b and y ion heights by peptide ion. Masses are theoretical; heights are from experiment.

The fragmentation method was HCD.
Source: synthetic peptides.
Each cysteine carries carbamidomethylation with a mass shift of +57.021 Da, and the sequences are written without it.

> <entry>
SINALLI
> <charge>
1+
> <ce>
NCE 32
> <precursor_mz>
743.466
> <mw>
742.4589
m/e | abundance | label
---: | ---: | ---:
201.123 | 0.11 | b2
245.186 | 0.06 | y2
315.166 | 0.62 | b3
386.203 | 1.00 | b4
499.287 | 0.21 | b5
612.372 | 0.07 | b6
END

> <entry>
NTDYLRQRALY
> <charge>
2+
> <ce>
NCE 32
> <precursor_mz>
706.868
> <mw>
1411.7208
m/e | abundance | label
---: | ---: | ---:
182.081 | 0.15 | y1
216.098 | 0.12 | b2
295.165 | 0.07 | y2
331.125 | 0.05 | b3
460.277 | 0.07 | y7 2+
524.270 | 0.17 | b8 2+
541.809 | 1.00 | y8 2+
559.789 | 0.05 | b9 2+
599.322 | 0.07 | y9 2+
616.331 | 0.12 | b10 2+
650.362 | 0.08 | y5
END

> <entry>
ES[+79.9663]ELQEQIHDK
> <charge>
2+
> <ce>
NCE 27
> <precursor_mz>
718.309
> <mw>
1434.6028
m/e | abundance | label
---: | ---: | ---:
147.113 | 0.19 | y1
262.140 | 0.42 | y2
399.199 | 0.69 | y3
449.225 | 0.18 | y7 2+
505.767 | 0.27 | y8 2+
512.283 | 0.29 | y4
640.341 | 0.33 | y5
769.384 | 1.00 | y6
897.442 | 0.67 | y7
1010.527 | 0.27 | y8
END

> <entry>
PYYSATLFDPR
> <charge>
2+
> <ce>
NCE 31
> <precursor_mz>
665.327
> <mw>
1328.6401
m/e | abundance | label
---: | ---: | ---:
175.119 | 0.08 | y1
261.123 | 0.24 | b2
272.172 | 1.00 | y2
424.187 | 0.08 | b3
511.219 | 0.04 | b4
534.267 | 0.02 | y4
582.256 | 0.02 | b5
647.351 | 0.06 | y5
683.304 | 0.02 | b6
748.399 | 0.06 | y6
796.388 | 0.01 | b7
819.436 | 0.05 | y7
906.468 | 0.12 | y8
1058.483 | 0.03 | b9
1069.531 | 0.18 | y9
1232.595 | 0.05 | y10
END

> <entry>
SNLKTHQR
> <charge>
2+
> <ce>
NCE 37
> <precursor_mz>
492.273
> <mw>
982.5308
m/e | abundance | label
---: | ---: | ---:
175.119 | 0.90 | y1
202.082 | 0.70 | b2
271.146 | 0.03 | y4 2+
303.178 | 0.18 | y2
315.166 | 0.03 | b3
335.193 | 0.10 | y5 2+
391.735 | 0.08 | y6 2+
440.236 | 0.40 | y3
448.757 | 0.05 | y7 2+
541.284 | 1.00 | y4
669.379 | 0.69 | y5
782.463 | 0.24 | y6
END

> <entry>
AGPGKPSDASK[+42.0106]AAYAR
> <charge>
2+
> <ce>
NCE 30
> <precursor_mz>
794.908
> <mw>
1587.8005
m/e | abundance | label
---: | ---: | ---:
175.119 | 0.02 | y1
226.119 | 0.02 | b3
283.140 | 0.10 | b4
409.219 | 0.01 | y3
411.235 | 0.08 | b5
480.257 | 0.02 | y4
551.294 | 0.02 | y5
589.794 | 0.02 | y11 2+
653.841 | 0.05 | y12 2+
672.333 | 0.05 | b14 2+
710.347 | 0.02 | b8
730.878 | 0.23 | y14 2+
759.389 | 0.05 | y15 2+
808.431 | 0.02 | y7
879.468 | 0.08 | y8
994.495 | 0.02 | y9
1081.527 | 0.04 | y10
1178.580 | 1.00 | y11
1180.596 | 0.01 | b13
1306.675 | 0.01 | y12
1363.696 | 0.03 | y13
END

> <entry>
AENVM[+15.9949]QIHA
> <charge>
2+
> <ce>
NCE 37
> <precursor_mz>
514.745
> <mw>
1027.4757
m/e | abundance | label
---: | ---: | ---:
201.087 | 0.69 | b2
227.114 | 1.00 | y2
315.130 | 0.28 | b3
340.198 | 0.25 | y3
357.684 | 0.03 | y6 2+
414.198 | 0.03 | b4
468.257 | 0.16 | y4
615.292 | 0.44 | y5
714.360 | 0.10 | y6
828.403 | 0.15 | y7
END

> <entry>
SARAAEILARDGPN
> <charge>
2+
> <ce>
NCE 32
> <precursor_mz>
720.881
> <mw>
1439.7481
m/e | abundance | label
---: | ---: | ---:
133.061 | 0.30 | y1
159.076 | 0.08 | b2
230.114 | 0.95 | y2
287.135 | 0.10 | y3
315.178 | 0.20 | b3
386.215 | 0.04 | b4
402.162 | 0.03 | y4
406.735 | 0.02 | b8 2+
457.252 | 0.03 | b5
520.304 | 0.14 | b10 2+
577.817 | 1.00 | b11 2+
586.294 | 0.18 | b6
606.328 | 0.10 | b12 2+
629.300 | 0.09 | y6
641.847 | 0.05 | y12 2+
654.855 | 0.14 | b13 2+
699.378 | 0.13 | b7
742.384 | 0.11 | y7
812.462 | 0.11 | b8
855.468 | 0.21 | y8
883.500 | 0.10 | b9
984.511 | 0.10 | y9
1055.548 | 0.12 | y10
1126.585 | 0.17 | y11
END

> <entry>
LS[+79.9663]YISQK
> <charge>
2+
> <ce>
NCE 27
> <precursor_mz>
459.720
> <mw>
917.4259
m/e | abundance | label
---: | ---: | ---:
147.113 | 0.18 | y1
275.171 | 0.16 | y2
281.090 | 0.19 | b2
319.679 | 0.02 | y5 2+
362.203 | 1.00 | y3
444.153 | 0.02 | b3
475.287 | 0.48 | y4
557.237 | 0.02 | b4
638.351 | 0.49 | y5
805.349 | 0.36 | y6
END

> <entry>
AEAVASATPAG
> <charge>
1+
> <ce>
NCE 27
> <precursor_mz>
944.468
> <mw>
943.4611
m/e | abundance | label
---: | ---: | ---:
201.087 | 0.08 | b2
244.129 | 0.82 | y3
272.124 | 0.34 | b3
345.177 | 0.58 | y4
371.193 | 0.40 | b4
416.214 | 0.02 | y5
442.230 | 0.35 | b5
503.246 | 0.12 | y6
529.262 | 0.32 | b6
574.283 | 0.17 | y7
600.299 | 0.45 | b7
673.352 | 0.18 | y8
701.346 | 1.00 | b8
798.399 | 0.03 | b9
869.436 | 0.05 | b10
END

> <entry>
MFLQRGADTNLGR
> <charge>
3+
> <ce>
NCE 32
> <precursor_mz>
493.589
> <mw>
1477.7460
m/e | abundance | label
---: | ---: | ---:
175.119 | 0.06 | y1
232.140 | 0.03 | y2
279.116 | 0.08 | b2
345.224 | 0.03 | y3
459.267 | 0.04 | y4
480.254 | 0.04 | y9 2+
544.284 | 0.21 | y10 2+
560.315 | 0.17 | y5
600.826 | 1.00 | y11 2+
674.360 | 0.85 | y12 2+
803.401 | 0.05 | y8
804.419 | 0.02 | b7
END

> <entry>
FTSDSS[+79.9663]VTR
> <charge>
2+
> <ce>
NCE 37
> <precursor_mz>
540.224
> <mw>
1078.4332
m/e | abundance | label
---: | ---: | ---:
175.119 | 1.00 | y1
249.123 | 0.27 | b2
276.167 | 0.27 | y2
375.235 | 0.27 | y3
744.292 | 0.11 | y6
831.324 | 0.23 | y7
END

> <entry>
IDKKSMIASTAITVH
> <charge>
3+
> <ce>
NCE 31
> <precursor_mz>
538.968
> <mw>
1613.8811
m/e | abundance | label
---: | ---: | ---:
156.077 | 1.00 | y1
229.118 | 0.10 | b2
255.145 | 0.14 | y2
270.661 | 0.01 | y5 2+
321.184 | 0.03 | y6 2+
352.194 | 0.01 | b6 2+
356.193 | 0.18 | y3
364.701 | 0.02 | y7 2+
408.736 | 0.05 | b7 2+
444.255 | 0.05 | b8 2+
469.277 | 0.21 | y4
485.308 | 0.01 | b4
487.771 | 0.01 | b9 2+
538.294 | 0.02 | b10 2+
540.314 | 0.25 | y5
572.340 | 0.02 | b5
573.813 | 0.02 | b11 2+
629.845 | 0.02 | y12 2+
641.362 | 0.13 | y6
693.892 | 0.04 | y13 2+
703.381 | 0.13 | b6
728.394 | 0.17 | y7
730.413 | 0.03 | b14 2+
751.406 | 0.06 | y14 2+
799.431 | 0.12 | y8
816.465 | 0.04 | b7
887.502 | 0.04 | b8
912.515 | 0.01 | y9
974.534 | 0.01 | b9
END